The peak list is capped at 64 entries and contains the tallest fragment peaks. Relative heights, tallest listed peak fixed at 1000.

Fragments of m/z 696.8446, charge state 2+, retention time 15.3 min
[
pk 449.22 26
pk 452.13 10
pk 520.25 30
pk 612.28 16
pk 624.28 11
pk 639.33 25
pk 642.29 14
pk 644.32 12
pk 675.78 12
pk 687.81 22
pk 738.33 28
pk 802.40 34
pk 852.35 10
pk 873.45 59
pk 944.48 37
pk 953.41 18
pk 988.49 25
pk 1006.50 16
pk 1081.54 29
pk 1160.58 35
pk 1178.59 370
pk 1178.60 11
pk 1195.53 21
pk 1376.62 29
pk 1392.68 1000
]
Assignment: DVPHAASQVTPDR
Posterior probability: 0.99
Elemental formula: C58H93N19O21; Theoretical neutral mass: 1391.6793 Da; Mass error: -3.4 ppm; Share of listed intensity explained: 89%; Backbone bonds with an ion: 7 of 12
Identified fragments:
802.40	y7+
873.45	y8+
944.48	y9+
1081.54	y10+
1178.59	y11+
639.33	y12++
449.22	b4+
520.25	b5+
1006.50	b10+
1160.58	y11-H2O+
988.49	b10-H2O+
1392.68	precursor+

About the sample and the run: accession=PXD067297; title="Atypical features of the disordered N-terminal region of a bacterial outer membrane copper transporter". The sample originates from Caulobacter vibrioides NA1000. Sample conditions: strain: NA1000; medium: PYE. Protease: trypsin. The spectra were recorded on timsTOF Pro.